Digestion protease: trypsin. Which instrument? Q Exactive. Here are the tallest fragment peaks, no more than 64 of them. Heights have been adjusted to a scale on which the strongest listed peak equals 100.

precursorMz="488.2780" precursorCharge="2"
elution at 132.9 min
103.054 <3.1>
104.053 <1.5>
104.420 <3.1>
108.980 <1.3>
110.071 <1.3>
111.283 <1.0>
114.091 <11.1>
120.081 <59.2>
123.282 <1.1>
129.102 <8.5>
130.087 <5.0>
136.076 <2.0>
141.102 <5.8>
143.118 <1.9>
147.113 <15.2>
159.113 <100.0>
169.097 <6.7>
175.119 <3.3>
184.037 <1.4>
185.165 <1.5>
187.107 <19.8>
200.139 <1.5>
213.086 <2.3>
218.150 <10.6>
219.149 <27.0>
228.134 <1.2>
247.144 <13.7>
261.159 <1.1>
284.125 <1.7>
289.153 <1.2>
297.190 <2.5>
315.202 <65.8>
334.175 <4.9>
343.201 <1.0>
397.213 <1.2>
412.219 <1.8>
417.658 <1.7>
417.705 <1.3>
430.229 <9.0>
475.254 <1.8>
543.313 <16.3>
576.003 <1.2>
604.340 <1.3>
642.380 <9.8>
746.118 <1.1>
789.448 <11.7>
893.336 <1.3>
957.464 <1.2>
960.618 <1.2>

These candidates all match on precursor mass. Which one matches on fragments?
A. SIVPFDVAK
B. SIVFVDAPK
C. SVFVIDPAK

Candidate C. The b and y ion matches total 2 for A, 3 for B and 9 for C.

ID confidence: 0.99
Assignments: 120.081 Imm-F | 129.102 y1-18 | 130.087 y1-17 | 147.113 y1 | 159.113 a2 | 169.097 b2-18 | 187.107 b2 | 200.139 y2-18 | 213.086 internal DP | 218.150 y2 | 219.149 internal VF-28 | 247.144 internal VF | 284.125 internal DPA | 297.190 y3-18 | 315.202 y3 | 334.175 b3 | 412.219 y4-18 | 430.229 y4 | 475.254 internal FVID | 543.313 y5 | 642.380 y6 | 789.448 y7